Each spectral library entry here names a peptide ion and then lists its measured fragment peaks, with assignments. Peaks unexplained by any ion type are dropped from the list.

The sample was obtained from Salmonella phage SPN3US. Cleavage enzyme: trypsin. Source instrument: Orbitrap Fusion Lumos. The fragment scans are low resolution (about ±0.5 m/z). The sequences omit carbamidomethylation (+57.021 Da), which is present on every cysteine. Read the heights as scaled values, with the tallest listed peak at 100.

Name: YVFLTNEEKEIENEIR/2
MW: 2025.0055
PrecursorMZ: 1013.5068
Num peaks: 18
120.20 27 F immonium
175.17 59 y1
235.20 69 a2
263.08 100 b2
288.25 46 y2
410.24 79 b3
495.29 18 a4
523.25 18 b4
531.20 30 y4
660.37 33 y5
752.44 22 y12^2+
773.39 29 y6
808.80 38 y13^2+
882.49 83 y14^2+
902.53 37 y7
1004.67 35 p-H2O^2+
1030.45 34 y8
1159.63 28 y9
Probability: 0.99

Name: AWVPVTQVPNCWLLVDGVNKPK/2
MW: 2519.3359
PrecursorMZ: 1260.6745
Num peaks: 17
230.09 40 a2
244.20 26 y2
258.13 100 b2
329.29 14 a3
357.23 23 b3
372.25 12 y3
426.34 65 a4
454.24 12 b4
486.34 10 y4
525.33 76 a5
624.45 11 y6-H2O
642.41 42 y6
757.47 23 y7
758.47 14 y7 M+1
782.49 14 b7
820.73 16 y14^2+
1082.86 11 y19^2+ or y10
Probability: 0.99

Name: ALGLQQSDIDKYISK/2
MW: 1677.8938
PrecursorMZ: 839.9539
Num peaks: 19
129.17 30 y1-H2O
147.17 25 y1
157.21 35 a2
185.15 35 b2
216.21 16 y2-H2O
234.21 67 y2
242.19 100 b3
327.27 44 a4
330.20 21 y3-NH3
347.26 27 y3
355.32 32 b4
483.23 21 b5
510.29 31 y4
638.42 29 y5
748.03 48 y13^2+
753.42 17 y6
981.52 19 y8
1068.58 48 y9
1196.57 25 y10
Probability: 0.99

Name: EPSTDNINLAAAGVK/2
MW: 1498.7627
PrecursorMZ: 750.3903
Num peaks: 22
129.14 36 y1-H2O
147.10 38 y1
199.15 31 a2
209.13 39 b2-H2O
227.18 16 b2
228.16 17 y2-H2O
286.21 20 a3 or y3-NH3
296.23 18 b3-H2O
303.24 34 y3
374.29 45 y4
397.31 16 b4-H2O
445.32 49 y5
512.27 17 b5-H2O
516.35 48 y6
626.29 16 b6-H2O
629.43 32 y7
739.33 23 b7-H2O
741.47 25 p-H2O^2+
743.53 100 y8
856.58 37 y9
970.63 27 y10
1085.69 26 y11
Probability: 0.99

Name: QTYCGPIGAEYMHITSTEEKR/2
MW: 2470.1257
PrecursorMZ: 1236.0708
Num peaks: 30
136.05 26 Y immonium
175.24 82 y1
212.10 20 b2-H2O
230.15 27 b2
303.24 65 y2
375.25 21 b3-H2O
393.29 26 b3
432.37 28 y3
535.26 14 b4-H2O
536.19 14 b4-NH3
561.25 17 y4
592.35 19 b5-H2O
593.29 34 b5-NH3
662.39 20 y5
749.36 45 y6
802.36 21 b7-H2O
803.31 24 b7-NH3
826.48 31 y14^2+
850.44 100 y7
860.46 14 b8-NH3
931.55 42 y16^2+ or b9-NH3
959.92 50 y17^2+
963.49 57 y8
1040.02 19 y18^2+
1100.61 57 y9
1121.57 15 y19^2+
1227.31 53 p-H2O^2+
1231.49 20 y10
1394.70 15 y11
1651.64 16 y14
Probability: 0.99